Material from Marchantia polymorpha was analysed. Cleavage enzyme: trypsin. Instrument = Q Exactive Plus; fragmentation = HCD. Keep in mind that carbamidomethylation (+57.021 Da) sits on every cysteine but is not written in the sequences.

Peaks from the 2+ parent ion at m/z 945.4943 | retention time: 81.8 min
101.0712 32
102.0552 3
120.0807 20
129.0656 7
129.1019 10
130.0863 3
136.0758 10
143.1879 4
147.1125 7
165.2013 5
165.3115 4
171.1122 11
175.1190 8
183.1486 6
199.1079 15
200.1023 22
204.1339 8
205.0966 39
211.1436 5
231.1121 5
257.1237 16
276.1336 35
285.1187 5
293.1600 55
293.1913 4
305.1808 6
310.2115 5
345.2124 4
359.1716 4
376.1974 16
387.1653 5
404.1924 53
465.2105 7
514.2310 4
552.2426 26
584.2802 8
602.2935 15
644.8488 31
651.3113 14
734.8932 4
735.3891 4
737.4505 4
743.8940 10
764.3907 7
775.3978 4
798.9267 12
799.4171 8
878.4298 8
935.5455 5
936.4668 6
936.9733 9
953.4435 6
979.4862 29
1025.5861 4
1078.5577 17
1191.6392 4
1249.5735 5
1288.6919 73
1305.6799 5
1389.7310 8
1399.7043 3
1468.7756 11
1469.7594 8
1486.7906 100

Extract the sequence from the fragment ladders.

From precursor m/z 945.4943 and charge 2+, the neutral mass comes to 1888.974 Da.

In the y series, reading runs from the C-terminus and begins at water plus a proton (19.018):
y1 147.1125: +128.0947 = K
y2 204.1339: +57.0214 = G
y3 305.1808: +101.0469 = T
y4 465.2105: +160.0297 = C(+57.02)
y5 552.2426: +87.0321 = S
y6 651.3113: +99.0687 = V
y7 764.3907: +113.0794 = L/I
y8 878.4298: +114.0391 = N
y9 979.4862: +101.0564 = T
y10 1078.5577: +99.0715 = V
y11 1191.6392: +113.0815 = L/I
y12 1288.6919: +97.0527 = P
y13 1389.7310: +101.0391 = T
y14 1486.7906: +97.0596 = P
Last y -> MH+ (whole peptide): 403.19 = residues not identified by this step

b series (read from the N-terminus; start 1.007, a proton):
b2 205.0966: +204.0893 = possibly F + G (order not shown)
b3 276.1336: +71.0370 = A
b4 404.1924: +128.0588 = Q
b6 602.2935: +198.1011 = possibly P + T (order not shown)

Putting the steps together: (204.0893 Da)AQPTPLVTNLVSCTGK. This is not a full sequence. Mass does not tell L from I, so L stands for either.

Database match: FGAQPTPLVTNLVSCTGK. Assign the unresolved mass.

The gap of 204.0893 is FG, calculated 204.090.
Peptide mass: 1888.972 Da (calculated).

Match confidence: 99%
Marked peaks:
  147.1125 y1
  204.1339 y2
  305.1808 y3
  465.2105 y4
  552.2426 y5
  651.3113 y6
  764.3907 y7
  878.4298 y8
  979.4862 y9
  1078.5577 y10
  1191.6392 y11
  1288.6919 y12
  644.8488 y12^2+
  1389.7310 y13
  1486.7906 y14
  743.8940 y14^2+
  205.0966 b2
  276.1336 b3
  404.1924 b4
  602.2935 b6
  129.1019 y1-H2O
  130.0863 y1-NH3
  1468.7756 y14-H2O
  1469.7594 y14-NH3
  734.8932 y14-H2O^2+
  735.3891 y14-NH3^2+
  798.9267 y15-H2O^2+
  799.4171 y15-NH3^2+
  387.1653 b4-NH3
  584.2802 b6-H2O
  376.1974 a4
  936.9733 precursor-NH3^2+
  129.0656 int GA
  171.1122 int PT-CO
  183.1486 int PL-CO
  199.1079 int PT
  200.1023 int AQ
  211.1436 int PL
  257.1237 int GAQ
  310.2115 int PLV
  101.0712 imm(Q)
  120.0807 imm(F)